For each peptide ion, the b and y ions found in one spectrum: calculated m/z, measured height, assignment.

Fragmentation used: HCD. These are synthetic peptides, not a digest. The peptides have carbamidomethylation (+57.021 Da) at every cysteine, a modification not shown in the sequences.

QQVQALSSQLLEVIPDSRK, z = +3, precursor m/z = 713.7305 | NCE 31
- 147.113 → 1 y1+
- 257.124 → 12 b2+
- 301.666 → 8 y5++
- 356.193 → 8 b3+
- 358.208 → 4 y6++
- 390.246 → 35 y3+
- 407.743 → 1 y7++
- 472.264 → 2 y8++
- 484.251 → 1 b4+
- 505.273 → 4 y4+
- 528.806 → 3 y9++
- 555.289 → 5 b5+
- 602.326 → 100 y5+
- 649.377 → 1 y11++
- 668.373 → 10 b6+
- 692.893 → 3 y12++
- 715.410 → 37 y6+
- 736.409 → 15 y13++
- 755.405 → 3 b7+
- 792.951 → 13 y14++
- 814.478 → 32 y7+
- 828.470 → 18 y15++
- 892.499 → 12 y16++
- 942.033 → 11 y17++
- 943.521 → 47 y8+
- 970.495 → 8 b9+
- 1056.605 → 26 y9+
- 1083.579 → 4 b10+
- 1169.689 → 9 y10+
- 1297.747 → 1 y11+
- 1384.779 → 1 y12+

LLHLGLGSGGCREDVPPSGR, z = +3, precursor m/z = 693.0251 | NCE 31
- 175.119 → 6 y1+
- 227.175 → 1 b2+
- 364.234 → 42 b3+
- 477.318 → 5 b4+
- 513.278 → 12 y5+
- 534.340 → 4 b5+
- 612.346 → 21 y6+
- 647.424 → 4 b6+
- 687.315 → 7 y13++
- 715.826 → 25 y14++
- 733.364 → 2 b14++
- 772.368 → 11 y15++
- 800.878 → 100 y16++
- 857.420 → 66 y17++
- 925.950 → 17 y18++

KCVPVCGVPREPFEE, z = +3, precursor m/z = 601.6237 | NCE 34
- 148.060 → 81 y1+
- 243.131 → 6 b4++
- 277.103 → 6 y2+
- 289.133 → 18 b2+
- 292.665 → 5 b5++
- 372.680 → 3 b6++
- 388.201 → 52 b3+
- 401.191 → 6 b7++
- 424.171 → 1 y3+
- 450.725 → 1 b8++
- 452.214 → 5 y7++
- 485.254 → 27 b4+
- 521.224 → 5 y4+
- 584.323 → 29 b5+
- 641.823 → 17 b11++
- 650.267 → 1 y5+
- 690.350 → 6 b12++
- 744.353 → 6 b6+
- 763.884 → 15 b13++
- 801.375 → 42 b7+
- 806.368 → 2 y6+
- 828.405 → 11 b14++
- 900.443 → 6 b8+
- 903.421 → 100 y7+
- 1002.489 → 1 y8+
- 1059.510 → 8 y9+
- 1219.541 → 2 y10+

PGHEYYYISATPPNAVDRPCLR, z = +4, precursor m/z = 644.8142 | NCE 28
- 175.119 → 3 y1+
- 374.158 → 2 b6++
- 421.183 → 3 b4+
- 432.228 → 22 y11+++
- 455.690 → 14 b7++
- 465.910 → 2 y12+++
- 512.232 → 5 b8++
- 555.748 → 4 b9++
- 584.246 → 5 b5+
- 591.267 → 3 b10++
- 599.311 → 19 y10++
- 641.791 → 2 b11++
- 647.838 → 100 y11++
- 698.362 → 33 y12++
- 701.388 → 4 y5+
- 733.880 → 24 y13++
- 747.310 → 18 b6+
- 762.372 → 2 y19+++
- 777.396 → 80 y14++
- 833.938 → 10 y15++
- 910.373 → 34 b7+
- 1023.457 → 6 b8+

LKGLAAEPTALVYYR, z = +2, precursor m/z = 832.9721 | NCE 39
- 175.119 → 52 y1+
- 242.186 → 16 b2+
- 299.208 → 20 b3+
- 338.182 → 9 y2+
- 412.292 → 2 b4+
- 483.329 → 2 b5+
- 501.246 → 14 y3+
- 554.366 → 1 b6+
- 600.314 → 9 y4+
- 713.398 → 7 y5+
- 776.430 → 1 y14++
- 784.435 → 8 y6+
- 885.483 → 5 y7+
- 982.536 → 100 y8+
- 1111.578 → 20 y9+
- 1182.615 → 31 y10+
- 1253.652 → 31 y11+
- 1366.737 → 7 y12+
- 1423.758 → 33 y13+

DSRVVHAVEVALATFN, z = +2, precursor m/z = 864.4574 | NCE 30
- 133.061 → 2 y1+
- 280.129 → 5 y2+
- 381.177 → 3 y3+
- 432.738 → 5 b8++
- 452.214 → 2 y4+
- 497.259 → 36 b9++
- 546.793 → 51 b10++
- 557.304 → 6 b5+
- 582.312 → 100 b11++
- 638.854 → 37 b12++
- 674.373 → 18 b13++
- 694.363 → 7 b6+
- 724.896 → 5 b14++
- 765.400 → 7 b7+
- 864.469 → 26 b8+
- 993.511 → 8 b9+
- 1092.580 → 8 b10+
- 1163.617 → 12 b11+
- 1276.701 → 6 b12+
- 1347.738 → 7 b13+

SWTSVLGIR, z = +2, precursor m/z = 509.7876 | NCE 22
- 175.119 → 5 y1+
- 274.119 → 68 b2+
- 288.203 → 2 y2+
- 345.224 → 21 y3+
- 373.232 → 2 y7++
- 375.166 → 12 b3+
- 458.309 → 22 y4+
- 462.198 → 1 b4+
- 466.272 → 4 y8++
- 557.377 → 10 y5+
- 561.267 → 2 b5+
- 644.409 → 33 y6+
- 674.351 → 3 b6+
- 745.457 → 100 y7+

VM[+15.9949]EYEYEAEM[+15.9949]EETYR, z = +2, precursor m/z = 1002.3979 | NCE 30
- 175.119 → 16 y1+
- 247.111 → 89 b2+
- 338.182 → 14 y2+
- 376.154 → 100 b3+
- 439.230 → 27 y3+
- 522.719 → 1 y8++
- 539.217 → 25 b4+
- 568.273 → 21 y4+
- 668.260 → 17 b5+
- 697.315 → 16 y5+
- 831.323 → 4 b6+
- 844.351 → 21 y6+
- 960.366 → 2 b7+
- 973.393 → 27 y7+
- 1031.403 → 2 b8+
- 1044.430 → 64 y8+
- 1173.473 → 58 y9+
- 1336.536 → 70 y10+
- 1465.579 → 41 y11+
- 1628.642 → 20 y12+
- 1757.685 → 26 y13+

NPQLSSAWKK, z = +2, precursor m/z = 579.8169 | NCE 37
- 147.113 → 63 y1+
- 212.103 → 16 b2+
- 275.208 → 51 y2+
- 310.182 → 8 y5++
- 340.162 → 44 b3+
- 353.698 → 6 y6++
- 453.246 → 9 b4+
- 461.287 → 32 y3+
- 474.269 → 6 y8++
- 522.795 → 63 y9++
- 532.324 → 14 y4+
- 540.278 → 4 b5+
- 619.356 → 26 y5+
- 698.347 → 7 b7+
- 706.388 → 89 y6+
- 819.472 → 100 y7+
- 947.531 → 29 y8+
- 1044.584 → 5 y9+